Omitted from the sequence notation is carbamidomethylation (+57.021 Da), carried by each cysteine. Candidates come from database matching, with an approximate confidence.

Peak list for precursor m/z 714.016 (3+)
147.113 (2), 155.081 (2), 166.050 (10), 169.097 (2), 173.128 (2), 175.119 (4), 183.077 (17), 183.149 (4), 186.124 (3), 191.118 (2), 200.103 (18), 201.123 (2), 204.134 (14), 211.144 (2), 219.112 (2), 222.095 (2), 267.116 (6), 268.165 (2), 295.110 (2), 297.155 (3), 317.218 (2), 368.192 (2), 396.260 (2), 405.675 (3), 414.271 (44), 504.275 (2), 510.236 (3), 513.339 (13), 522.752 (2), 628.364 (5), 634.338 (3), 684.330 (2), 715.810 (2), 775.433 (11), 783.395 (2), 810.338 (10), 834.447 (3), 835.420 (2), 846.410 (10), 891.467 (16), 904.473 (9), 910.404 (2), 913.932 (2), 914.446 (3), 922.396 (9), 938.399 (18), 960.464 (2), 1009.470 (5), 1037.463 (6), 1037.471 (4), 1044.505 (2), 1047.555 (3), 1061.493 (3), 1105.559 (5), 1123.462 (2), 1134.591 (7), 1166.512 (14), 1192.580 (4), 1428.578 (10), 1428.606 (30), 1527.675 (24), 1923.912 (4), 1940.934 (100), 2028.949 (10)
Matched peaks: y1+ +K 147.113, y2+ +G 204.134, y3+ +I 317.218, y4+ +P 414.271, y5+ +V 513.339, y6+ +D 628.364, y7+ +F 775.433, y8+ +E 904.473, y13++ 783.395, y16+ +PYD 1940.934, b2+ +AQ 200.103, b3+ +P 297.155, y2-H2O+ 186.124, y4-H2O+ 396.260, y15-NH3++ 913.932, y16-NH3+ 1923.912, b2-NH3+ 183.077, internal PI-CO 183.149, internal PI 211.144, internal PIG 268.165, internal PYDRYD 810.338
Assignment: AQPYDRYDQVEFDVPIGK
Conf.: 0.99
Modifications: none
Molecular formula: C97H142N24O31
Intensity explained: 52%
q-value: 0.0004
Source protein: Complex I-49kD (NEMVEDRAFT_v1g110807, A7SAD2)
Taxon: Nematostella vectensis
Residues the ladder does not order: A1-Q2, Y4-D5, R6-V10

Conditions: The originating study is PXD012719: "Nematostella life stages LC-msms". Organism(s): Nematostella vectensis. Proteins were subjected to digestion with trypsin. Run on Q Exactive. Fragments with a clear isotope pattern were recalculated as singly charged ions.